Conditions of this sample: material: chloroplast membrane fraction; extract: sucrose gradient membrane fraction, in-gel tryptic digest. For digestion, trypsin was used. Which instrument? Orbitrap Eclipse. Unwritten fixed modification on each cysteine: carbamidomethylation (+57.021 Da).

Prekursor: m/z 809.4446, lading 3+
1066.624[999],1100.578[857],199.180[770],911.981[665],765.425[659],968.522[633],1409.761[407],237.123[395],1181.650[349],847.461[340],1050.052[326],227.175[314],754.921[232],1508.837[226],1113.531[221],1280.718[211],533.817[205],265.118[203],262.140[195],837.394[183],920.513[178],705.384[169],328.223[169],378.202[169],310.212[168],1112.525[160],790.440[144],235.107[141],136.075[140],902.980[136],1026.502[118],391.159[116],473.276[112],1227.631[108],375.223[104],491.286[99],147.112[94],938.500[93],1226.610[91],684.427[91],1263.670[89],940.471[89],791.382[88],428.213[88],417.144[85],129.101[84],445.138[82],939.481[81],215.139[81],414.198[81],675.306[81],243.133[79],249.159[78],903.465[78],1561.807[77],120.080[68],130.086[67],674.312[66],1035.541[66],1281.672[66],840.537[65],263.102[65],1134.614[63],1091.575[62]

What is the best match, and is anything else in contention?
LITYLENAVEVDPERPVLIDK
Certainty: 99%

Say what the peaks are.
129.101 (y(1)-H2O), 130.086 (y(1)-NH3), 136.075 (imm. Y), 147.112 (y(1)), 199.180 (a(2)), 215.139 (internal IT), 227.175 (b(2)), 237.123 (internal TY-CO), 243.133 (internal LE), 262.140 (y(2)), 265.118 (internal TY), 310.212 (b(3)-H2O), 328.223 (b(3)), 375.223 (y(3)), 378.202 (internal ITY), 414.198 (internal ENAV), 428.213 (internal LENA), 473.276 (b(4)-H2O), 491.286 (b(4)), 533.817 (y(9)^2), 684.427 (y(6)), 705.384 (y(12)^2), 754.921 (y(13)^2), 790.440 (y(14)^2), 840.537 (y(7)), 847.461 (b(7)), 902.980 (y(16)-H2O^2), 903.465 (y(16)-NH3^2), 911.981 (y(16)^2), 968.522 (y(17)^2), 1050.052 (y(18)^2), 1066.624 (y(9)), 1091.575 (y(19)-H2O^2), 1100.578 (y(19)^2), 1181.650 (y(10)), 1280.718 (y(11)), 1409.761 (y(12)), 1508.837 (y(13))

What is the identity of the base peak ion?
It is y(9) at m/z 1066.624: the last 9 residues (PERPVLIDK), charge 1+.

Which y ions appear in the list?
y1, y2, y3, y6, y7, y9, y10, y11, y12, y13, y14, y16, y17, y18 and y19.